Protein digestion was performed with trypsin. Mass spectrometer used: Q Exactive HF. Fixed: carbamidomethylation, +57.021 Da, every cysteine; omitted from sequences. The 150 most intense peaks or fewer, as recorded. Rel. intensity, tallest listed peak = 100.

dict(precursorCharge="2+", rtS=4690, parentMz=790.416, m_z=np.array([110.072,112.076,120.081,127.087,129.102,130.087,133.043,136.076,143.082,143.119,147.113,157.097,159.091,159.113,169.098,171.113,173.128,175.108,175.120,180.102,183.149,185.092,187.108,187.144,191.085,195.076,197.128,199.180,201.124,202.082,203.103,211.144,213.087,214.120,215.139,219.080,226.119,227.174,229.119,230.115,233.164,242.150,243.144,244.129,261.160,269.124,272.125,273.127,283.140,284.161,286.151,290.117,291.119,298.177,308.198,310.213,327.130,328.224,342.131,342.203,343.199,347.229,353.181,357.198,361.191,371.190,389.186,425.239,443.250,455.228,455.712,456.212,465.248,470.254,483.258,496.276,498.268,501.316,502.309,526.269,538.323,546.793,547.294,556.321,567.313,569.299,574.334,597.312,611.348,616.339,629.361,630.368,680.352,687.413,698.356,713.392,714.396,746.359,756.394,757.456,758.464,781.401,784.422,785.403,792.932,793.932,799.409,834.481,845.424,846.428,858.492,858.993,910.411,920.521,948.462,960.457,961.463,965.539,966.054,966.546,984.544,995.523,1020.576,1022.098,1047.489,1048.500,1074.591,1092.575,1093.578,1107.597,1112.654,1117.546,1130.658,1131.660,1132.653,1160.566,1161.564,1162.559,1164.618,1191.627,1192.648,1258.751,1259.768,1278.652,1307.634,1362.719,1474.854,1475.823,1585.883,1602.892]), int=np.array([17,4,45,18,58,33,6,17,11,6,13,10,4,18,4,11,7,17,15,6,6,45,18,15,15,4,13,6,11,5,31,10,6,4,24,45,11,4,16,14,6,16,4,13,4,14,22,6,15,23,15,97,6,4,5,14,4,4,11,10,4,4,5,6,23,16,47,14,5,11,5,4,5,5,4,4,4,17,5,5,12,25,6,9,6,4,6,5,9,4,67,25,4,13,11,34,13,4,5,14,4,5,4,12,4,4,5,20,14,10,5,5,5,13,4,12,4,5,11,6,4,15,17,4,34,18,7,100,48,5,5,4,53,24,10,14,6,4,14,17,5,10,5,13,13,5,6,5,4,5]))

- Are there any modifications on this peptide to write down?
  No modifications to list.

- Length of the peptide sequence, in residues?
  The peptide has 15 residues.

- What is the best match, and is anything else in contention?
  SMAVVPPISMATTFK
Assignment confidence: 99%

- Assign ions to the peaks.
  147.113 y1+, 496.276 y4+, 567.313 y5+, 698.356 y6+, 995.523 y9+, 498.268 y9++, 1092.575 y10+, 546.793 y10++, 219.080 b2+, 290.117 b3+, 389.186 b4+, 129.102 y1-H2O+, 130.087 y1-NH3+, 191.085 a2+, 361.191 a4+, 298.177 internal PIS, 308.198 internal PPI, 526.269 internal PPISM, 120.081 imm. F, 291.119 b3+ M+1, 547.294 y10++ M+1, 1093.578 y10+ M+1

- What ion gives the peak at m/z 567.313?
  m/z 567.313 is assigned as y5+, that is, the last 5 residues (ATTFK), charge 1+.